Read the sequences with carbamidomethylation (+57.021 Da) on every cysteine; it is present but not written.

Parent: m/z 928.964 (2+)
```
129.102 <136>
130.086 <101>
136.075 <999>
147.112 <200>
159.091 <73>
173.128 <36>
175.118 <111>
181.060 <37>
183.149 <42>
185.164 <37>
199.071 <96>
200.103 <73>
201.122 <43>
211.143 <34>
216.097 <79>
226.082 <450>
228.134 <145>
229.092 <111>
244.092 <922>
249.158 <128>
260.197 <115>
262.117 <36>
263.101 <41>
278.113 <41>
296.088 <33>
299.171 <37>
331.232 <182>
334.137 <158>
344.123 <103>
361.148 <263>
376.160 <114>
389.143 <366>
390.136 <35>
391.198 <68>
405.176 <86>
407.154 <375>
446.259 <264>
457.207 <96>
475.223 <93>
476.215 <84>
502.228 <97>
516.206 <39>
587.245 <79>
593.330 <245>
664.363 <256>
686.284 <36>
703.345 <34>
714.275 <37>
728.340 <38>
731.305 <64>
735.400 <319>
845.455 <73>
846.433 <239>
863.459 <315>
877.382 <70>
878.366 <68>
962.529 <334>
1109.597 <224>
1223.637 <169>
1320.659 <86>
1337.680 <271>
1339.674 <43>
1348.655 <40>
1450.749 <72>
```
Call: ENYLNNFVQAAFDAIK
Est. probability: 99%
Calculated monoisotopic mass: 1855.9105 Da
Explained intensity: 81%
Bond coverage: 14 of 15
Protein's organism: Phaeodactylum tricornutum
Neutral mass: 1855.913 Da
What each peak is:
  129.102 y1-H2O
  130.086 y1-NH3
  136.075 immonium Y
  147.112 y1
  200.103 QA internal
  216.097 a2
  226.082 b2-H2O
  228.134 LN internal
  229.092 NN internal
  244.092 b2
  260.197 y2
  262.117 NF internal
  263.101 FD internal
  278.113 NY internal
  299.171 VQA internal
  331.232 y3
  334.137 AFD internal
  376.160 NNF internal
  389.143 b3-H2O
  391.198 NYL internal
  405.176 AAFD internal
  407.154 b3
  446.259 y4
  502.228 b4-H2O
  593.330 y5
  664.363 y6
  735.400 y7
  845.455 y8-H2O
  846.433 y8-NH3
  863.459 y8
  877.382 b7-H2O
  878.366 b7-NH3
  962.529 y9
  1109.597 y10
  1223.637 y11
  1320.659 y12-NH3
  1337.680 y12

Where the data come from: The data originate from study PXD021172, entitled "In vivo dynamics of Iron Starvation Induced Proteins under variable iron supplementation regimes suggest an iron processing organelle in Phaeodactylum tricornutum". Source organism: Phaeodactylum tricornutum. Sample conditions: material: cells. Proteins were digested with trypsin. Source instrument: Q Exactive Plus.